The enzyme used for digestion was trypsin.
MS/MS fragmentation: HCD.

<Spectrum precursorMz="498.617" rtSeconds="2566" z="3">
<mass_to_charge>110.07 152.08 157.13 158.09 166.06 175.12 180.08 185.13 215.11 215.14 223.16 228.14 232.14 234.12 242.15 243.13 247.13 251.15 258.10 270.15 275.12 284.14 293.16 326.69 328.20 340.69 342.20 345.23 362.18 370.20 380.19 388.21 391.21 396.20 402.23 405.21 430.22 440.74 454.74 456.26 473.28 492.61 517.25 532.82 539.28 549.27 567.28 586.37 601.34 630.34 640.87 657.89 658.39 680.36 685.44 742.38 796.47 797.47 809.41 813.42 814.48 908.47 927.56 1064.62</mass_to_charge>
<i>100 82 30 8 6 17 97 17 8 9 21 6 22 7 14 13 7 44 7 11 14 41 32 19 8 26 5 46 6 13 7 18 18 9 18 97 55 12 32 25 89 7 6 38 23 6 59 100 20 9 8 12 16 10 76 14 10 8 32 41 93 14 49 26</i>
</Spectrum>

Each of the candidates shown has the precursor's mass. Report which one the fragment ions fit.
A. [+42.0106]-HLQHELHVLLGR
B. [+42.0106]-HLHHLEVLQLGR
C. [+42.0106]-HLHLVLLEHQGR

Candidate B, [+42.0106]-HLHHLEVLQLGR. Compare the matched b and y ions: 7 for A, 23 for B and 10 for C.

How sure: 0.99
Ion assignments: 175.12 -> y1; 232.14 -> y2; 345.23 -> y3; 473.28 -> y4; 586.37 -> y5; 685.44 -> y6; 814.48 -> y7; 927.56 -> y8; 1064.62 -> y9; 532.82 -> y9²⁺; 601.34 -> y10²⁺; 657.89 -> y11²⁺; 180.08 -> b1; 293.16 -> b2; 430.22 -> b3; 567.28 -> b4; 284.14 -> b4²⁺; 680.36 -> b5; 340.69 -> b5²⁺; 809.41 -> b6; 405.21 -> b6²⁺; 908.47 -> b7; 454.74 -> b7²⁺; 158.09 -> y1-NH3; 215.11 -> y2-NH3; 328.20 -> y3-NH3; 456.26 -> y4-NH3; 796.47 -> y7-H2O; 549.27 -> b4-H2O; 396.20 -> b6-H2O²⁺; 152.08 -> a1; 402.23 -> a3; 539.28 -> a4; 492.61 -> parent-H2O³⁺; 215.14 -> int. LE-CO; 223.16 -> int. LH-CO; 242.15 -> int. LQ; 243.13 -> int. LE; 247.13 -> int. HH-CO; 251.15 -> int. LH; 275.12 -> int. HH; 342.20 -> int. LEV; 362.18 -> int. HLE-H2O; 380.19 -> int. HLE; 388.21 -> int. LHH; 517.25 -> int. HHLE; 110.07 -> H immonium; 658.39 -> y11²⁺ 13C